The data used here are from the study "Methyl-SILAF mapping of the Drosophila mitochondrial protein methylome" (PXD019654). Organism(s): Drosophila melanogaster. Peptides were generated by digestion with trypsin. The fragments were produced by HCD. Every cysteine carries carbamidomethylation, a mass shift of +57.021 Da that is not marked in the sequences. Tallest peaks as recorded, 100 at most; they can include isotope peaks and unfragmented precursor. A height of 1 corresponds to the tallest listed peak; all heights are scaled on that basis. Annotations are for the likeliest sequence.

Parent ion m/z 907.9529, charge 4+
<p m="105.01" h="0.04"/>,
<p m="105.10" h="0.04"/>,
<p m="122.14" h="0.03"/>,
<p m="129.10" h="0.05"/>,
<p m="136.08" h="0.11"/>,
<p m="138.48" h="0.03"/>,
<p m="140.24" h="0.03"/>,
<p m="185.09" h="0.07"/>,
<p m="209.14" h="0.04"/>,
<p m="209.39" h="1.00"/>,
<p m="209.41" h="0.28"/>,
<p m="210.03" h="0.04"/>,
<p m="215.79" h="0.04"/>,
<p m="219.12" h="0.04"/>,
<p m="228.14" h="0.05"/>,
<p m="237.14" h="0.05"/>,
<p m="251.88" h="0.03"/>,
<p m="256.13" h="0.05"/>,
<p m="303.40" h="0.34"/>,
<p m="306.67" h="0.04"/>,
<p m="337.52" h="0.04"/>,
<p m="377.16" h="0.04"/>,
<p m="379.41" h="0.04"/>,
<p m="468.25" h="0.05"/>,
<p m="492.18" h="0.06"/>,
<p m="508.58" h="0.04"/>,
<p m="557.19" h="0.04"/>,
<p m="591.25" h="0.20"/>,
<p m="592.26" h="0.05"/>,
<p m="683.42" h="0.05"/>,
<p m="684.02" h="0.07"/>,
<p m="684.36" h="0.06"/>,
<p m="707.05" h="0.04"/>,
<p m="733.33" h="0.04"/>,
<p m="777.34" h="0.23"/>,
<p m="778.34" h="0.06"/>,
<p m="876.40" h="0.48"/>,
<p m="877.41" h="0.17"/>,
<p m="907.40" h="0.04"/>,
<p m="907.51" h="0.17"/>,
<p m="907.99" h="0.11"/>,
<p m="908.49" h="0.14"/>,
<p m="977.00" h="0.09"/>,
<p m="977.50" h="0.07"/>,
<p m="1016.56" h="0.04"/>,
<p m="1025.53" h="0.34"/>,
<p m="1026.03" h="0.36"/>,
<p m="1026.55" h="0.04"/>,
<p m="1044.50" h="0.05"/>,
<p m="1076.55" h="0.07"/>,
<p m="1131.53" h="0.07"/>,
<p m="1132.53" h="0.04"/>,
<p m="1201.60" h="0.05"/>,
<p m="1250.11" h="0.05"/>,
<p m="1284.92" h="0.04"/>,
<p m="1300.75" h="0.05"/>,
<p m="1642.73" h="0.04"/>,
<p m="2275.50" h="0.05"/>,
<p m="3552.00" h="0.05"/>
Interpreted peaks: 977.00 y19^2 | 1025.53 y20^2 | 684.02 y20^3 | 377.16 b3 | 492.18 b4 | 591.25 b5 | 777.34 b6 | 876.40 b7 | 1044.50 b9 | 1131.53 b10 | 228.14 int(GAV) | 256.13 int(PAS) | 136.08 imm. Y | 592.26 b5 13C | 684.36 y20^3 13C | 778.34 b6 13C | 877.41 b7 13C | 977.50 y19^2 13C | 1026.03 y20^2 13C | 1132.53 b10 13C
Putative peptide: (-17.03)-QQHDVWVPASPSYTPPGAVIAGHDSDRTPIYAGR
Conf.: probable, 90%
Alternatives: none
Error: +9.1 ppm | Backbone bonds with an ion: 9 of 33